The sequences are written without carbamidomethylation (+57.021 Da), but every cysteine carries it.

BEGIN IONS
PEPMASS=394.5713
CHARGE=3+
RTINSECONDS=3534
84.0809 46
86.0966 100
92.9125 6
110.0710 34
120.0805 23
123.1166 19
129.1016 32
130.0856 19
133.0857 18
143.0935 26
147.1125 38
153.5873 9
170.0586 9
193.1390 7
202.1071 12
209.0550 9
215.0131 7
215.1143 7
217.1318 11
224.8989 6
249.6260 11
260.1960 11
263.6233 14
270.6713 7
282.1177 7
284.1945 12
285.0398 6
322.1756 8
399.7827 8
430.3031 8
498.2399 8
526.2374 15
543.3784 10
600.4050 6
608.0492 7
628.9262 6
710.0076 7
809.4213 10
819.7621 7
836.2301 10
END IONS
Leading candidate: PFSGHLIGLLK
Match confidence: very high
Formula: C57H92N14O13
Species: Nitrospira moscoviensis
Observed mass: 1180.692 Da
Matched peaks: {"L/I immonium": 86.0966, "K-NH3 immonium": 84.0809, "y1": 147.1125, "H immonium": 110.0710, "y1-H2O": 129.1016, "F immonium": 120.0805, "y1-NH3": 130.0856, "b5": 526.2374, "b5++": 263.6233, "LIG internal": 284.1945, "a2": 217.1318, "y2": 260.1960, "y5": 543.3784, "b8": 809.4213, "y4": 430.3031, "SGH internal": 282.1177}

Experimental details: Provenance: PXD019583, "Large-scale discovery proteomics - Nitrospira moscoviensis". Material from Nitrospira moscoviensis was analysed. Recorded for this sample: run type: fraction series; strain: M-1; genome: NZ_CP011801.1; material: cells; medium: NOB mineral salts medium with nitrite; setting: membrane bioreactor, steady state; extract: soluble protein fraction, high pH reversed-phase fractionated; fraction: high pH fraction 8. Peptides were produced with trypsin as the protease. Instrument of acquisition: Q Exactive.